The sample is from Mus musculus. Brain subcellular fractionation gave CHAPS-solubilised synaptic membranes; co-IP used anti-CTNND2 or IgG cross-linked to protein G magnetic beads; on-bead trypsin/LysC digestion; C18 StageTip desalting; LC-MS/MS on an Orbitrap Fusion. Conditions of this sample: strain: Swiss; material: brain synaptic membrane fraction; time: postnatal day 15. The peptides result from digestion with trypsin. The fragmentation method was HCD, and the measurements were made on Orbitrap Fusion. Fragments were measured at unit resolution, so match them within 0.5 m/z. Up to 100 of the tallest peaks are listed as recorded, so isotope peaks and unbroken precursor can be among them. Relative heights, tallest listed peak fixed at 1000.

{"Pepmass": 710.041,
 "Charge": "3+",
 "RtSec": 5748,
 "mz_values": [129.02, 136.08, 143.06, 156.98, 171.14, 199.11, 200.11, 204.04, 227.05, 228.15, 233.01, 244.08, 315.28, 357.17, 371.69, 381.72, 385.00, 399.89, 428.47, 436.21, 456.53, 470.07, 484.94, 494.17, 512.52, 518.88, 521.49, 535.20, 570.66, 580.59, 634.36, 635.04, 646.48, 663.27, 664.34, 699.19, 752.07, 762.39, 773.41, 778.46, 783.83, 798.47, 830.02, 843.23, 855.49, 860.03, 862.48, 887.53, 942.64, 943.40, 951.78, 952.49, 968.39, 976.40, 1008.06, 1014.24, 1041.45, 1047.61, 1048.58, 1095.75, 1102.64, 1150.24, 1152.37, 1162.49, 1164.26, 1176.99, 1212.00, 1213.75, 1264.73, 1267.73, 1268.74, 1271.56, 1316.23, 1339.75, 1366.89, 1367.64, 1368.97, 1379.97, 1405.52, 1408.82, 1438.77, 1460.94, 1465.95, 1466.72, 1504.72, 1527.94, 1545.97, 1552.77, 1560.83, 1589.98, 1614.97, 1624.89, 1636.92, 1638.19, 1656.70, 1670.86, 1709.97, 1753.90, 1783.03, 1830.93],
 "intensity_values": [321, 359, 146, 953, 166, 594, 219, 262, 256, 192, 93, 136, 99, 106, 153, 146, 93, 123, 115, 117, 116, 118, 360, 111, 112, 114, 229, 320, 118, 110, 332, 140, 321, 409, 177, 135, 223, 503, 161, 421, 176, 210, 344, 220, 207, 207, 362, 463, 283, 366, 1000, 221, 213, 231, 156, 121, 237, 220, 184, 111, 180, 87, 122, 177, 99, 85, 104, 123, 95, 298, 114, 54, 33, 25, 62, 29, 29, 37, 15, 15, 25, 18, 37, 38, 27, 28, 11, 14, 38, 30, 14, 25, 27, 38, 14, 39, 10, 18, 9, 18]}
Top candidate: LLQDVRQDLADVVQVCEGK
Chance of being right: 0.99
Calculated mass: 2127.0994 Da | Explained intensity: 44% | Bond coverage: 13 of 18 | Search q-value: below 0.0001
Interpreted peaks:
129.02	y1-H2O
199.11	a2
204.04	y2
227.05	b2
381.72	y7++
436.21	y4
470.07	b4
484.94	b8++
535.20	y5
580.59	y11++
634.36	b11++
663.27	y6
664.34	y6 isotope
762.39	y7
830.02	y15++
887.53	y16++
942.64	y17-H2O++
951.78	y17++
968.39	b8
976.40	y9
1008.06	y18++
1047.61	y10
1048.58	y10 isotope
1267.73	b11
1268.74	b11 isotope